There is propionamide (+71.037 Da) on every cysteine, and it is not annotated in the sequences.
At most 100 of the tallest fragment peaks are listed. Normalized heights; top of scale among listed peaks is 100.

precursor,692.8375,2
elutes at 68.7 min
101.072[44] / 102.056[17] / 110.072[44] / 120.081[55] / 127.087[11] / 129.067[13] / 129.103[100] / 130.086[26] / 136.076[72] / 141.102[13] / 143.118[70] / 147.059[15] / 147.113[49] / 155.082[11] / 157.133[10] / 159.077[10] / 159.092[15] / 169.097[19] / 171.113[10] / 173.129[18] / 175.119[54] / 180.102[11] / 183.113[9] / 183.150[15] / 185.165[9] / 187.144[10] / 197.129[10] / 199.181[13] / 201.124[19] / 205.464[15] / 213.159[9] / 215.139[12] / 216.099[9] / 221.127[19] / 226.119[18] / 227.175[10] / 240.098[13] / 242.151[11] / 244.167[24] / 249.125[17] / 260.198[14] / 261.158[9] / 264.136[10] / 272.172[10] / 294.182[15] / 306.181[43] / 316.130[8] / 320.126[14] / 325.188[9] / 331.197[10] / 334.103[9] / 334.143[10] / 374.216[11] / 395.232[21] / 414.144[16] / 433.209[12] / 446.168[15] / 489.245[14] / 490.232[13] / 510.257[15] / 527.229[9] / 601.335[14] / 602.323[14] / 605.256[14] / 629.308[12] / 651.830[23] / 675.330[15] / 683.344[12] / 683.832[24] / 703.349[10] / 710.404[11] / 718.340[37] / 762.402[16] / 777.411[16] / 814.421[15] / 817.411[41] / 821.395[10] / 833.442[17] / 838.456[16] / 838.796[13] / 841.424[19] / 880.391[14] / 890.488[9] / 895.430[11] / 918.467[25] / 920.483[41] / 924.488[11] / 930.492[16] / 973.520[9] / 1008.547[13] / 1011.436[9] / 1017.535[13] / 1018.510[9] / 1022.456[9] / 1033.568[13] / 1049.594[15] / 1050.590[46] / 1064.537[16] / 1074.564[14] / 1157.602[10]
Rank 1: QQCLM[+15.9949]ALDTFK
ID confidence: 0.99
Other possibilities: none
Formula: C59H97N15O19S2
Theoretical neutral mass: 1383.6527 Da
Cleavages seen: 5 of 10
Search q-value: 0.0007
Taxon: Homo sapiens
Measured neutral mass: 1383.660 Da
Order taken from the database: Q1-L4, M5-L7
Assignments:
m/z 147.11: y1 +K
m/z 294.18: y2 +F
m/z 395.23: y3 +T
m/z 510.26: y4 +D
m/z 841.42: y7 +M[+15.9949]AL
m/z 129.10: y1-H2O
m/z 130.09: y1-NH3
m/z 240.10: b2-NH3
m/z 414.14: b3-NH3
m/z 527.23: b4-NH3
m/z 101.07: a1
m/z 683.83: precursor-H2O++
m/z 120.08: Imm-F

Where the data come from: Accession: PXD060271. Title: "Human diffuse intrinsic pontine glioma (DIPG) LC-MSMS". The sample is from Homo sapiens. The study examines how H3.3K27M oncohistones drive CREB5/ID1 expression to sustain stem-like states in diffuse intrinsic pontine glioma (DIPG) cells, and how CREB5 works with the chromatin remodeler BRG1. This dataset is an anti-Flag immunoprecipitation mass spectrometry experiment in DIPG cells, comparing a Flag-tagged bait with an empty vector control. For digestion, trypsin was used. The instrument was Q Exactive HF, and the fragmentation method was HCD.